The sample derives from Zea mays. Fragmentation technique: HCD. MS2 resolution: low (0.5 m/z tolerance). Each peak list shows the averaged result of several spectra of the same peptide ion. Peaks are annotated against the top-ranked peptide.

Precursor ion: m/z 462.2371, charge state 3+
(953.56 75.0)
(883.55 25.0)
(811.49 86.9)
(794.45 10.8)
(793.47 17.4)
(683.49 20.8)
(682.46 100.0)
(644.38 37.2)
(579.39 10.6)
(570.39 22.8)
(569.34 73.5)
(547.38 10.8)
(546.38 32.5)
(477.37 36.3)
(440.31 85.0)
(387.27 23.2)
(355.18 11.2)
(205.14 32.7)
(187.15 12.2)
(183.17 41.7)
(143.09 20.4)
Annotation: 143.09 = b3++ or y2-H2O++ | 440.31 = y3 | 477.37 = y8++ | 569.34 = y4 | 570.39 = y4 isotope | 579.39 = y10++ | 682.46 = y5 | 683.49 = y5 isotope | 793.47 = y6-H2O | 794.45 = y6-H2O isotope | 811.49 = y6 | 953.56 = y8
First choice: LNGFAAELEHQR (confident, 99%)
Modifications: none | Theoretical neutral mass: 1383.6895 Da | Explained intensity: 71% | Bonds covered: 6 of 11 | Order not shown by the fragments: L1-N2, G3-F4, H10-R12